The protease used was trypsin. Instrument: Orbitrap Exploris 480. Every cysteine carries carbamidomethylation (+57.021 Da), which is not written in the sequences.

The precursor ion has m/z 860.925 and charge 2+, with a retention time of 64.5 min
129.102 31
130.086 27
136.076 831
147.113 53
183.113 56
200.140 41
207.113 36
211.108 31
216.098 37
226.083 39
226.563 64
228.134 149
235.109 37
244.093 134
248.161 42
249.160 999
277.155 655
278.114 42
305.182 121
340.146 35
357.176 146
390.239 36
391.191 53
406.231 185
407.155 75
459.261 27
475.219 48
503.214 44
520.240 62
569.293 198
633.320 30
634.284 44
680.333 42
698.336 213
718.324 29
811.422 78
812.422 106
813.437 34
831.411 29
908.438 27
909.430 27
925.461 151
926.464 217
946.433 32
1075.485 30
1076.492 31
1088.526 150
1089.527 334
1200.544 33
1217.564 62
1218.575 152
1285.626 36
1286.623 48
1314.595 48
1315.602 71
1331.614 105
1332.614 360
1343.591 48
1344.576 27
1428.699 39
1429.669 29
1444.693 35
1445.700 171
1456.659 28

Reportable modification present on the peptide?
No modification to report.

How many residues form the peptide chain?
Residue count: 14.

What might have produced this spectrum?
LYINEYNIEYTGTK
Confidence in the match: almost certain

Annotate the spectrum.
129.102 (y1-H2O), 130.086 (y1-NH3), 136.076 (imm(Y)), 147.113 (y1), 200.140 (internal-IN-CO), 216.098 (internal-NE-CO), 226.083 (internal-NE-H2O), 228.134 (internal-IN), 244.093 (internal-NE), 248.161 (y2), 249.160 (a2), 277.155 (b2), 278.114 (internal-YN), 305.182 (y3), 357.176 (internal-INE), 390.239 (b3), 406.231 (y4), 407.155 (internal-NEY), 520.240 (internal-YINE), 569.293 (y5), 633.320 (b5), 680.333 (y6-H2O), 698.336 (y6), 811.422 (y7), 908.438 (y8-NH3), 925.461 (y8), 1088.526 (y9), 1200.544 (y10-NH3), 1217.564 (y10), 1314.595 (y11-NH3), 1315.602 (y11-NH3 M+1), 1331.614 (y11), 1444.693 (y12), 1456.659 (b12-NH3)

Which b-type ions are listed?
b2, b3 and b5.

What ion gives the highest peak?
The ion observed at m/z 249.160 is a2. It represents the first 2 residues (LY), charge 1+, minus CO.

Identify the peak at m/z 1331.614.
m/z 1331.614 is y11: the last 11 residues (NEYNIEYTGTK), charge 1+.